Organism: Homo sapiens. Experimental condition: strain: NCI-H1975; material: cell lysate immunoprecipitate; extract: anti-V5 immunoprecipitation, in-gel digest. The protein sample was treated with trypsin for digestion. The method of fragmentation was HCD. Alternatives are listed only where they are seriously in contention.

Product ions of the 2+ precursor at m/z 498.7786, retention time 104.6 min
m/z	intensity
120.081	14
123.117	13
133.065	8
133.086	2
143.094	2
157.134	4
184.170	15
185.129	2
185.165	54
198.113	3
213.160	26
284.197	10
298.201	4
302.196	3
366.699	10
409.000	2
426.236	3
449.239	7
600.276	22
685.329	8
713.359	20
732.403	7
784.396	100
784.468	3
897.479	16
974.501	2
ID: VLATQ(deam)PGPGR [unlikely]
Peaks accounted for:
120.081	14	none
123.117	13	none
133.065	8	none
133.086	2	none
143.094	2	none
157.134	4	internal LA-CO
184.170	15	none
185.129	2	internal LA
185.165	54	a2
198.113	3	none
213.160	26	b2
284.197	10	b3
298.201	4	none
302.196	3	none
366.699	10	none
409.000	2	none
426.236	3	none
449.239	7	y9^2
600.276	22	none
685.329	8	none
713.359	20	y7
732.403	7	none
784.396	100	y8
784.468	3	none
897.479	16	y9
974.501	2	none